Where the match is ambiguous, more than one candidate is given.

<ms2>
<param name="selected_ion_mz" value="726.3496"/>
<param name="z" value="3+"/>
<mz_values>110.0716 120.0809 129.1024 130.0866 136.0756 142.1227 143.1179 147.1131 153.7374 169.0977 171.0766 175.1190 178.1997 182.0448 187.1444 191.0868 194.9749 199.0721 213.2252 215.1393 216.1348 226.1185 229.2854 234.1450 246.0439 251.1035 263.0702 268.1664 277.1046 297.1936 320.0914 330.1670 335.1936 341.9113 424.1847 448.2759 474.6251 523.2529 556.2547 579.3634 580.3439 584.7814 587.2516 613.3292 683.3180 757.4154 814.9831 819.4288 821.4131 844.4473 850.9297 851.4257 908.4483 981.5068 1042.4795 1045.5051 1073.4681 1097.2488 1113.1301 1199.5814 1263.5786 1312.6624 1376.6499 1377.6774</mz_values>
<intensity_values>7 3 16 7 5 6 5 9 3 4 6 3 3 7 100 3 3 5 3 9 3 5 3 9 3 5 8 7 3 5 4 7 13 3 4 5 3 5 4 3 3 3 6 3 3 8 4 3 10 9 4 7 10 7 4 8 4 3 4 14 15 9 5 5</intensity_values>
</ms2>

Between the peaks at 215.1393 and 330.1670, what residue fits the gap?
The peaks are 115.0277 apart, matching aspartate (D) with residue mass 115.0269.

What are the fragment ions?
| m/z | ion |
|---|---|
| 110.0716 | imm. H |
| 129.1024 | y1-H2O |
| 130.0866 | y1-NH3 |
| 147.1131 | y1 |
| 169.0977 | internal PA |
| 187.1444 | a2 |
| 215.1393 | b2 |
| 216.1348 | y2-H2O |
| 226.1185 | internal GPA |
| 234.1450 | y2 |
| 263.0702 | internal DM(ox) |
| 268.1664 | internal PAV |
| 320.0914 | internal DM(ox)G |
| 330.1670 | b3 |
| 335.1936 | y3 |
| 448.2759 | y4 |
| 523.2529 | y9(2+) |
| 757.4154 | y7-CH4SO |
| 821.4131 | y7 |
| 844.4473 | y8-CH4SO |
| 850.9297 | y16(2+) |
| 851.4257 | y16(2+) isotope |
| 908.4483 | y8 |
| 981.5068 | y9-CH4SO |
| 1045.5051 | y9 |
| 1199.5814 | y11-CH4SO |
| 1263.5786 | y11 |
| 1312.6624 | y12-CH4SO |
| 1376.6499 | y12 |

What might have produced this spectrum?
  TIDM(ox)GPAVISMHSPM(ox)EITSK | 99%

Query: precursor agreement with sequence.
The calculated m/z is 726.3477, so the error is +2.6 ppm.

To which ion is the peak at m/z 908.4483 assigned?
The ion at m/z 908.4483 is y8, corresponding to the last 8 residues (SPMEITSK), charge 1+.

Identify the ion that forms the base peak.
The ion observed at m/z 187.1444 is a2. It represents the first 2 residues (TI), charge 1+, minus CO.